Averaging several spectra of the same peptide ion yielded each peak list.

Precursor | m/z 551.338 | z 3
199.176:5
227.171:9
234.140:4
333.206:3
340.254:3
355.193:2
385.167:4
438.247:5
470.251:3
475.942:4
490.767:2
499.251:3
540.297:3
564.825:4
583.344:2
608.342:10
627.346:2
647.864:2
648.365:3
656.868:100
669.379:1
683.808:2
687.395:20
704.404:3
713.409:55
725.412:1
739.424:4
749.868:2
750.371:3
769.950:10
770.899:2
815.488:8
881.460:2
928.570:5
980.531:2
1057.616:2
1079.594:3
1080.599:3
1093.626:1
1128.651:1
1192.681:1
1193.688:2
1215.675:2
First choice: LLLPSAELKPSAVVSK - 0.99
Modified residues: none
Explained intensity: 86%
Residues the ladder does not order: P10-V13, S15-K16
Explained peaks:
199.176:5 = a(2)
227.171:9 = b(2)
234.140:4 = y(2)
333.206:3 = y(3)
340.254:3 = b(3)
355.193:2 = PSAV internal
385.167:4 = PSAE internal
438.247:5 = y(13)+++
470.251:3 = ?
475.942:4 = y(14)+++
490.767:2 = ?
499.251:3 = ?
540.297:3 = ?
564.825:4 = y(11)++
583.344:2 = ?
608.342:10 = y(12)++
627.346:2 = ?
647.864:2 = y(13)-H2O++
648.365:3 = y(13)-H2O++ 13C
656.868:100 = y(13)++
669.379:1 = y(7)-H2O
683.808:2 = ?
687.395:20 = y(7)
704.404:3 = y(14)-H2O++
713.409:55 = y(14)++
725.412:1 = ?
739.424:4 = ?
749.868:2 = ?
750.371:3 = ?
769.950:10 = y(15)++
770.899:2 = ?
815.488:8 = y(8)
881.460:2 = ?
928.570:5 = y(9)
980.531:2 = ?
1057.616:2 = y(10)
1079.594:3 = ?
1080.599:3 = ?
1093.626:1 = ?
1128.651:1 = y(11)
1192.681:1 = ?
1193.688:2 = ?
1215.675:2 = y(12)

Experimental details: The sample was taken from Zea mays. Fragmentation was carried out by CID.